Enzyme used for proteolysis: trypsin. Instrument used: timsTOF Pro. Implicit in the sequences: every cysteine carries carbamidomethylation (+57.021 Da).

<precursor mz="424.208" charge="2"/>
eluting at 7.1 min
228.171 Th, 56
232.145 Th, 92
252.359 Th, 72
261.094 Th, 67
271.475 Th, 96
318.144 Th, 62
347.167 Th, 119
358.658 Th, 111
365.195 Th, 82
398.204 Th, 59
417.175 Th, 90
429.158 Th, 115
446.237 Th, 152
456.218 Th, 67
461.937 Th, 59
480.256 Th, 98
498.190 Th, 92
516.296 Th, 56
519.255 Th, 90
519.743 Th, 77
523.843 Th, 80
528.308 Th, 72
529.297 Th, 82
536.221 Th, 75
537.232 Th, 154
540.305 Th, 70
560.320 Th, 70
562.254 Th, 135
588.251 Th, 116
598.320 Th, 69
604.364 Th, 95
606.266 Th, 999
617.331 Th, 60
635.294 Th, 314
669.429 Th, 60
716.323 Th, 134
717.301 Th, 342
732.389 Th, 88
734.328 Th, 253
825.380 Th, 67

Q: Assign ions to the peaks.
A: y2 +GR = 232.145 | y3 +D = 347.167 | y4 +V = 446.237 | y5 +C = 606.266 | y6 +Q = 734.328 | y5-H2O = 588.251 | y6-H2O = 716.323 | y6-NH3 = 717.301 | y6-H2O 2+ = 358.658

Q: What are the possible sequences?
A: IQCVDGR - very strong, 99%

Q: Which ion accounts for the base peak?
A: m/z 606.266: y5, the last 5 residues (CVDGR), charge 1+.